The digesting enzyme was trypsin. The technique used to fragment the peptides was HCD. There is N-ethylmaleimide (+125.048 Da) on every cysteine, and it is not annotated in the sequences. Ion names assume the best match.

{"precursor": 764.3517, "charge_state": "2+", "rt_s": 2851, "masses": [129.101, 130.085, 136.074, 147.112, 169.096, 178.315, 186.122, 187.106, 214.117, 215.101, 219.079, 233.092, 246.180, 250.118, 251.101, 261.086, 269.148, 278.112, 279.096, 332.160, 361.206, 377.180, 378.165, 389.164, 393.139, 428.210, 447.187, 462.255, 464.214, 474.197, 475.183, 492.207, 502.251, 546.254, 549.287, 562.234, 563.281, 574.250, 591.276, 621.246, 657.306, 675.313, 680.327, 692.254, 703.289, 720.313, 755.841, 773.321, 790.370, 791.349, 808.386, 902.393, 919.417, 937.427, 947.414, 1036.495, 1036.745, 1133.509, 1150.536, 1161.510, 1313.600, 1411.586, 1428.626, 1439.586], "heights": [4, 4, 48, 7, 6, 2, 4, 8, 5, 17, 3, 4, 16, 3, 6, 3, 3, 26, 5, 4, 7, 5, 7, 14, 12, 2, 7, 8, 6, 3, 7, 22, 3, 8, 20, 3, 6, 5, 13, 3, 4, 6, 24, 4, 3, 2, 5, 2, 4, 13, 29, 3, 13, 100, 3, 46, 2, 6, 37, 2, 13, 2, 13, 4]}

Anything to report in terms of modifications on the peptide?
Nope.

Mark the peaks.
129.101 [y1-18]; 130.085 [y1-17]; 136.074 [immonium Y]; 147.112 [y1]; 186.122 [internal-NV-28]; 187.106 [a2]; 214.117 [internal-NV]; 215.101 [b2]; 219.079 [internal-MS]; 246.180 [y2]; 250.118 [internal-YN-28]; 251.101 [internal-DY-28]; 278.112 [internal-YN]; 279.096 [internal-DY]; 361.206 [y3]; 377.180 [internal-YNV]; 378.165 [b3]; 393.139 [internal-DYN]; 462.255 [y4]; 464.214 [a4]; 474.197 [b4-18]; 475.183 [b4-17]; 492.207 [b4]; 549.287 [y5]; 563.281 [a5]; 574.250 [b5-17]; 591.276 [b5]; 657.306 [y11(2+)]; 680.327 [y6]; 703.289 [b6-17]; 720.313 [b6]; 755.841 [precursor-17(2+)]; 790.370 [y7-18]; 808.386 [y7]; 919.417 [y8-18]; 937.427 [y8]; 1036.495 [y9]; 1133.509 [y10-17]; 1150.536 [y10]; 1313.600 [y11]; 1428.626 [y12]

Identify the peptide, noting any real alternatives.
  VDYNVEQMSTDVK, probability 99%

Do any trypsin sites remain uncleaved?
Zero.

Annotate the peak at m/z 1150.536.
You are looking at y10 at m/z 1150.536, which corresponds to the last 10 residues (NVEQMSTDVK), charge 1+.

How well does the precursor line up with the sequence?
The m/z calculates to 764.3534, so the error is -2.2 ppm.

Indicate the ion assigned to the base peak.
The annotation at m/z 937.427 is y8, which stands for the last 8 residues (EQMSTDVK), charge 1+.